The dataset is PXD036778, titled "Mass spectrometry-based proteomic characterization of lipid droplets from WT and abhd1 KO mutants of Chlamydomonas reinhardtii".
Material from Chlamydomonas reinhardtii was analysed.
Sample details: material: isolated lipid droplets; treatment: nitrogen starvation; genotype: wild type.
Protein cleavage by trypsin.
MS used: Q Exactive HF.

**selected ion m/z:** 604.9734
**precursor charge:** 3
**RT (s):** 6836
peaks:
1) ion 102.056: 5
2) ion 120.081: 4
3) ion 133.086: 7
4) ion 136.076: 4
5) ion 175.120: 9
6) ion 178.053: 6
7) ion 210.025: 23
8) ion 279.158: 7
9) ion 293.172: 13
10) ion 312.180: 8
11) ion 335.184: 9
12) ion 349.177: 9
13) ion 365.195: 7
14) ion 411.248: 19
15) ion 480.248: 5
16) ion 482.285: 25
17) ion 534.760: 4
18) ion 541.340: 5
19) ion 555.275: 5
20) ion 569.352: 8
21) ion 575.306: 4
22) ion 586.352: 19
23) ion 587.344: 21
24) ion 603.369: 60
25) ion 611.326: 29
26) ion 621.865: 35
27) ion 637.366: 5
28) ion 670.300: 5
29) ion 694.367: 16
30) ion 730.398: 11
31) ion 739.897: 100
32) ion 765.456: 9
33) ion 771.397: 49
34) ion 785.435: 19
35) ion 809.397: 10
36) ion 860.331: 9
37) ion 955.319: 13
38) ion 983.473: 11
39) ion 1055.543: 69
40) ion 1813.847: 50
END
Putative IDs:
* [Formyl]-IEPLRGVFDM[Oxidation]EAVHR: probable
Modified residues: formylation on the N-terminus and oxidation on M10 | Mass error: -0.3 ppm | Intensity explained: 28% | Source protein: Glycoside hydrolase (CHLRE_03g171050v5, A0A2K3DX29) | Position in protein: 100-114
Marked peaks: b9+ (1055.543); y5+ (611.326); y4+ (482.285); y3+ (411.248); y6-CH4SO+ (694.367); y7-CH4SO+ (809.397); y1+ (175.120); y2+ (312.180); imm(E) (102.056); b5+ (637.366); imm(F) (120.081)